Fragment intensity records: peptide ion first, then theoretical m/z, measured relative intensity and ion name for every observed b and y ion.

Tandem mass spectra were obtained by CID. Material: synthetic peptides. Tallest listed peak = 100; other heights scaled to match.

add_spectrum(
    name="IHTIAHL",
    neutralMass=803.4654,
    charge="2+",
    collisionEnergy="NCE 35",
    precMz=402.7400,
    masses=np.array([132.102,227.145,251.150,269.161,337.193,340.198,346.198,352.198,453.282,465.282,536.319,554.330,673.378,691.389]),
    heights=np.array([1,2,75,6,65,4,77,8,7,2,8,100,6,2]),
    ion=["y1","y4 2+","b2","y2","b6 2+","y3","y6 2+","b3","y4","b4","b5","y5","b6","y6"]
)

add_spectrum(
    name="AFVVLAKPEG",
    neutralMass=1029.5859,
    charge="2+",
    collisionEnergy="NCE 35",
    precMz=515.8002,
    masses=np.array([219.113,251.137,302.135,318.181,357.213,406.747,413.763,417.250,430.230,478.284,480.282,501.267,530.334,601.371,614.351,713.419,729.466,812.488,955.561]),
    heights=np.array([30,2,50,42,2,17,2,49,74,14,4,100,69,88,84,75,46,35,2]),
    ion=["b2","y5 2+","y3","b3","y7 2+","y8 2+","b8 2+","b4","y4","b9 2+","y9 2+","y5","b5","b6","y6","y7","b7","y8","b9"]
)

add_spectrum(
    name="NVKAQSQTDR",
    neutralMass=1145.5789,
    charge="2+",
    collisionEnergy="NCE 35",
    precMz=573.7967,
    masses=np.array([175.119,214.119,290.146,342.214,391.194,413.251,467.241,516.775,519.252,541.309,606.284,734.343,756.400,805.380,933.475,972.474]),
    heights=np.array([6,5,2,2,5,9,100,19,6,37,24,31,2,77,24,10]),
    ion=["y1","b2","y2","b3","y3","b4","y8 2+","y9 2+","y4","b5","y5","y6","b7","y7","y8","b9"]
)

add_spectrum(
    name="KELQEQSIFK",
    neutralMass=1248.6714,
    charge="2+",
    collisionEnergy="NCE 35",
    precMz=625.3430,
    masses=np.array([258.145,294.181,371.229,407.265,422.214,440.232,494.297,496.774,499.287,552.290,751.398,756.389,843.421,879.457,956.505,992.541,1103.573,1121.584]),
    heights=np.array([9,42,13,7,3,2,24,3,5,1,47,9,12,41,62,100,49,97]),
    ion=["b2","y2","b3","y3","b7 2+","y7 2+","y4","y8 2+","b4","b9 2+","y6","b6","b7","y7","b8","y8","b9","y9"]
)

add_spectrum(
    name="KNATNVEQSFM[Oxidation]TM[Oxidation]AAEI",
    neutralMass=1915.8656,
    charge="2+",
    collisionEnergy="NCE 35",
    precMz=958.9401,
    masses=np.array([332.182,403.219,415.230,443.225,486.741,529.273,550.254,628.341,633.793,651.302,684.317,757.384,793.353,798.337,828.871,885.442,893.393,945.406,972.474,1032.438,1119.543,1160.496,1266.578,1289.539,1367.626,1388.607,1502.650,1514.661,1585.698,1603.698,1656.736,1674.735]),
    heights=np.array([1,3,3,2,1,4,4,31,1,9,2,39,22,13,41,67,100,8,10,16,23,19,22,23,11,5,4,12,5,2,4,2]),
    ion=["y3","y4","b4","b8 2+","b9 2+","b5","y5","b6","b11 2+","y6","b12 2+","b7","b14 2+","y7","b15 2+","b8","b16 2+","y8","b9","y9","b10","y10","b11","y11","b12","y12","y13","b13","b14","y14","b15","y15"]
)

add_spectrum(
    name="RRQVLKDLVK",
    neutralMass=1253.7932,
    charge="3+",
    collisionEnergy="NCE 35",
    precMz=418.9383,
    masses=np.array([147.113,359.265,391.261,407.773,448.775,505.317,554.851]),
    heights=np.array([5,9,4,1,42,9,100]),
    ion=["y1","y3","b6 2+","y7 2+","b7 2+","b8 2+","b9 2+"]
)